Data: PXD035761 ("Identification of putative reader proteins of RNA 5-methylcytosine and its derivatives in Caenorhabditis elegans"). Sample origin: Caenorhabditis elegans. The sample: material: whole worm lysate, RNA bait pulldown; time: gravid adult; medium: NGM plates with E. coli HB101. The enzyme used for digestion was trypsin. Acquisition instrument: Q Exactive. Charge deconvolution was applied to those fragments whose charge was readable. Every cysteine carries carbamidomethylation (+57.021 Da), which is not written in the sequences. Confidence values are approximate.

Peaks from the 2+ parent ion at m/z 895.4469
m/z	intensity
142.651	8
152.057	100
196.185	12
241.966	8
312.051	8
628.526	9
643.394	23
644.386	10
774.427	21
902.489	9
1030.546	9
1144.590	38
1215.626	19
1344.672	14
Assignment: LSGSTEANQQMNQLLR - fairly confident, 90%
PTMs: none | Elemental formula: C72H124N24O27S | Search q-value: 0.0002 | Protein match: Gamma-tubulin interacting protein 2 (gip-2, G5EF84) | Residues: 155-170 | Order not shown by the fragments: L1-T5, N12-R16
Peaks accounted for: y5 643.394; y6 774.427; y7 902.489; y8 1030.546; y9 1144.590; y10 1215.626; y11 1344.672